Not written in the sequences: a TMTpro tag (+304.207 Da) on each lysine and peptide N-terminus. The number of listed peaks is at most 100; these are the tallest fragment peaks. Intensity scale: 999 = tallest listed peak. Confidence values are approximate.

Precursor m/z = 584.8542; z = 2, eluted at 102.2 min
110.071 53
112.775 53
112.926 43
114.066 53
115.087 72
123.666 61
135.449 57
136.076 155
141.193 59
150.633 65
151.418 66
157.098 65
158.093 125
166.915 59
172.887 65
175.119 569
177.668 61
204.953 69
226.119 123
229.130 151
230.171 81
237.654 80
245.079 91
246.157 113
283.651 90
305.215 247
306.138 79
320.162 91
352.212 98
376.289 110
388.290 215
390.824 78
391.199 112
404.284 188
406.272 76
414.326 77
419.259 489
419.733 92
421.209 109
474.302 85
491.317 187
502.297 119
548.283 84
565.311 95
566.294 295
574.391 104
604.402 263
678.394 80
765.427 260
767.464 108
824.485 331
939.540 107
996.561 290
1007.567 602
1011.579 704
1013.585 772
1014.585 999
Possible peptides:
#1 VSIYGVAR 99%
Modifications: only the fixed ones
Molecular formula: C47[13C]7H90N12[15N]2O14
Precursor mass error: +0.2 ppm
Matched intensity: 34%
Bond coverage: 7 of 7
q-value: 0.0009
Measured neutral mass: 1167.694 Da
Residues whose order the peaks leave open: none
Explained peaks:
| m/z | ion |
|---|---|
| 136.076 | immonium Y |
| 158.093 | y1-NH3 |
| 175.119 | y1 |
| 229.130 | y2-NH3 |
| 246.157 | y2 |
| 305.215 | cleaved tag |
| 320.162 | int YGV |
| 376.289 | a1 |
| 391.199 | int YGVA |
| 404.284 | b1 |
| 421.209 | int SIYG |
| 491.317 | b2 |
| 548.283 | y5-NH3 |
| 565.311 | y5 |
| 604.402 | b3 |
| 678.394 | y6 |
| 765.427 | y7 |
| 767.464 | b4 |
| 824.485 | b5 |

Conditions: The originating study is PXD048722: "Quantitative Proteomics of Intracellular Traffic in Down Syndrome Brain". The biological material was derived from Mus musculus. Proteolysis was carried out with trypsin. Instrument used: Orbitrap Fusion.